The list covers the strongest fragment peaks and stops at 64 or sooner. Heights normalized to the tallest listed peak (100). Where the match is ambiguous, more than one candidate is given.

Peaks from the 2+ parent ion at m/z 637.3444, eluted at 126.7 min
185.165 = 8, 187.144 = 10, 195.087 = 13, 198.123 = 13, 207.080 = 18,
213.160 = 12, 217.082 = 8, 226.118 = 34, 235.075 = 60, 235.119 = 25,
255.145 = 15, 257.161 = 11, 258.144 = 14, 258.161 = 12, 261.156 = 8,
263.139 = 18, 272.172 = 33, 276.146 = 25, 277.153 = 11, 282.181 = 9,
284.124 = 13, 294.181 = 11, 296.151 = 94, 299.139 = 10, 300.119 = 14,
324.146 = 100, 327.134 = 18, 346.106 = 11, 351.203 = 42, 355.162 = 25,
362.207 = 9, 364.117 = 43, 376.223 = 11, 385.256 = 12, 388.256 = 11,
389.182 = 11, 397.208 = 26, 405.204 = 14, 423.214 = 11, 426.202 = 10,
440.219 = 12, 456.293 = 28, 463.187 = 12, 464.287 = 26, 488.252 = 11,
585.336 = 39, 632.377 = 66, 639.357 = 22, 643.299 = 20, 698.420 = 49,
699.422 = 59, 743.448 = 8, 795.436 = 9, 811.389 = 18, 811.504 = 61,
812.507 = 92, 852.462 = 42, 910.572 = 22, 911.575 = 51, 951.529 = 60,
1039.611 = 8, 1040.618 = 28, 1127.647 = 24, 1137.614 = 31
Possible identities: {"M(+15.99)SEVLLEALPR": 0.99}
Molecular formula: C55H96N14O18S | Mass error: -0.4 ppm | Explained intensity: 26% | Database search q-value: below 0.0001 | Observed mass: 1272.674 Da | Residues whose order the peaks leave open: M1-S2, P10-R11
Fragment ions:
y2	272.172
y3	385.256
y4	456.293
y5	585.336
y6	698.420
y7	811.504
y8	910.572
y9	1039.611
b2	235.075
b3	364.117
b4	463.187
y2-NH3	255.145
b3-CH4SO	300.119
b3-H2O	346.106
a2	207.080
int ALP	282.181
Apparently also in the isolation window: HWVGYPAIGFK [z=2] - y2 294.181, b2 324.146, y3 351.203, b3 423.214, y4 464.287, y6 632.377, b5 643.299, y7 795.436, b7 811.389, y8 852.462, y9 951.529, y10 1137.614

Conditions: Sample organism: Chlorobaculum tepidum TLS. Sample details: material: whole cell lysate; time: 40 hours post incubation. Digestion: trypsin. The experiment used HCD for fragmentation.